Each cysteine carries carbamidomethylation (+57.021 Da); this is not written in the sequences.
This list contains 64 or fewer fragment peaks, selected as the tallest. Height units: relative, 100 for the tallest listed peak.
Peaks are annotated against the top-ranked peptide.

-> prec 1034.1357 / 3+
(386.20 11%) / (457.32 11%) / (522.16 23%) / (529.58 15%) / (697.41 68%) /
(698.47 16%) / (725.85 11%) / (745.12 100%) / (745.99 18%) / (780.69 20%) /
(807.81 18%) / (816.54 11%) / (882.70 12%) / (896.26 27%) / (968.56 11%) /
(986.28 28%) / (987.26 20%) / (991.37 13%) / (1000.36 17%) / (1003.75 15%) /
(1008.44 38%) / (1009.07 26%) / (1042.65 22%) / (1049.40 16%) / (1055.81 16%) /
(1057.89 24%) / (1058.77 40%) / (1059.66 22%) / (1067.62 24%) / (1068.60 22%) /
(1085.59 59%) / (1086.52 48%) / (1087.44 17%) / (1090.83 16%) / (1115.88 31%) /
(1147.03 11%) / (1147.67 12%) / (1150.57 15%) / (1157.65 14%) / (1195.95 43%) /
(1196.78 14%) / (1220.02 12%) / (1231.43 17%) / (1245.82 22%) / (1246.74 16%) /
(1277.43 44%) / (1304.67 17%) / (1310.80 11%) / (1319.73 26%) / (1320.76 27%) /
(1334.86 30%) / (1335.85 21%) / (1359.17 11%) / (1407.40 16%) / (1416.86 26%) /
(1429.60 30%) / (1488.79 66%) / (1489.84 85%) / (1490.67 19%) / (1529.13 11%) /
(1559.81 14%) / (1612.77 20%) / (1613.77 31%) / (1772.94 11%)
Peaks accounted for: 697.41 (y(6)), 882.70 (y(8) +GK), 1042.65 (y(9) +C), 1157.65 (y(10) +D), 1304.67 (y(11) +F), 1488.79 (y(13) +PS), 745.12 (y(13)²⁺), 1559.81 (y(14) +A), 780.69 (y(14)²⁺), 896.26 (y(16)²⁺ +CA), 1008.44 (y(18)²⁺ +PQ), 1115.88 (y(20)²⁺ +DV), 1195.95 (y(21)²⁺ +C), 1277.43 (y(22)²⁺ +Y), 1334.86 (y(23)²⁺ +D), 1085.59 (b(8)), 1612.77 (b(13)), 1429.60 (b(24)²⁺), 1407.40 (y(24)-H2O²⁺), 698.47 (y(6)+i), 1086.52 (b(8)+i)
Top candidate: [Formyl]-KLYDYCDVPQCAAPSFDCGKPQVEPK (more likely than not, 70%); alternatively K[Formyl]LYDYCDVPQCAAPSFDCGKPQVEPK (less likely, 5%); alternatively anything else (less likely, 25%)
The peaks do not settle the modification site.
Precursor neutral mass: 3099.385 Da

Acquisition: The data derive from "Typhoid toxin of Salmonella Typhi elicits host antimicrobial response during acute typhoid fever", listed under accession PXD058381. Origin (species): Homo sapiens. Digestion protease: trypsin. Acquired on LTQ Orbitrap Elite with CID. The fragment scans are low resolution (about ±0.5 m/z).